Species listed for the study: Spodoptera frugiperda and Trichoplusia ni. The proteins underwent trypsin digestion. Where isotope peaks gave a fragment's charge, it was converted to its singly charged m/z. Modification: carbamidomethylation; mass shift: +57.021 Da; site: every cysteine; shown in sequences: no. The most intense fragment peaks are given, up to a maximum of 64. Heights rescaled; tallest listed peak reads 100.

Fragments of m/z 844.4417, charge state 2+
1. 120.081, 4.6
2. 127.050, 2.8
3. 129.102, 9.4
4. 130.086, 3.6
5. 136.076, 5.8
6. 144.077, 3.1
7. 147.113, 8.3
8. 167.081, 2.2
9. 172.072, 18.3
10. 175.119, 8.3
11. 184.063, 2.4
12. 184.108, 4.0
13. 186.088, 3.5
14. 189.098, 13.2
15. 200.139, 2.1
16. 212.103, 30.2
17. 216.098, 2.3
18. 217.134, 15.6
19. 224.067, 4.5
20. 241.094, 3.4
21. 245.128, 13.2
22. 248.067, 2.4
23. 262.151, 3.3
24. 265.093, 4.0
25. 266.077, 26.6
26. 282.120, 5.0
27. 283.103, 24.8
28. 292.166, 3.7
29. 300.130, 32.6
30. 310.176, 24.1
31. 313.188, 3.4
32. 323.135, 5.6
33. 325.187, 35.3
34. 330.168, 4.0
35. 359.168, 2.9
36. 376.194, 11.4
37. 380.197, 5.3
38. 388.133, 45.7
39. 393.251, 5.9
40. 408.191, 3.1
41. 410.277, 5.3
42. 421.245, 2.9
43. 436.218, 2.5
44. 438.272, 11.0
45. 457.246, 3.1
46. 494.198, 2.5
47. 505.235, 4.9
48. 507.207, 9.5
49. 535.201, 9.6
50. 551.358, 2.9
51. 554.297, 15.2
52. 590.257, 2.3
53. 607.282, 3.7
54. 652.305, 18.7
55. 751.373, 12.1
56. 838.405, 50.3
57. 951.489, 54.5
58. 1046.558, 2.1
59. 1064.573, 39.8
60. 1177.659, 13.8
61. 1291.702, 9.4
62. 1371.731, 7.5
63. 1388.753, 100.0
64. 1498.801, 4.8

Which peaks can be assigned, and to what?
175.119 [y1], 262.151 [y2], 376.194 [y3], 505.235 [y4], 652.305 [y5], 751.373 [y6], 838.405 [y7], 951.489 [y8], 1064.573 [y9], 1177.659 [y10], 1291.702 [y11], 1388.753 [y12], 172.072 [b2], 300.130 [b3], 359.168 [y3-NH3], 1046.558 [y9-H2O], 1371.731 [y12-NH3], 1498.801 [y13-H2O], 282.120 [b3-H2O], 283.103 [b3-NH3], 494.198 [b5-NH3], 607.282 [b6-NH3], 144.077 [a2], 184.108 [internal PN-CO], 186.088 [internal GQ], 212.103 [internal PN], 325.187 [internal PNL], 438.272 [internal PNLL], 551.358 [internal PNLLL], 120.081 [immonium F]

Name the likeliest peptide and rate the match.
1. NGQPNLLLSVFENSR - very high, 99%

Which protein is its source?
Exosome complex component 10 homolog (LOC118264918, A0A9R0CYH7, Spodoptera frugiperda), residues 408 to 422; the same sequence is also encoded elsewhere (other genes: 1).

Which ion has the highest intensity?
The identity of the m/z 1388.753 peak is y12: the last 12 residues (PNLLLSVFENSR), charge 1+.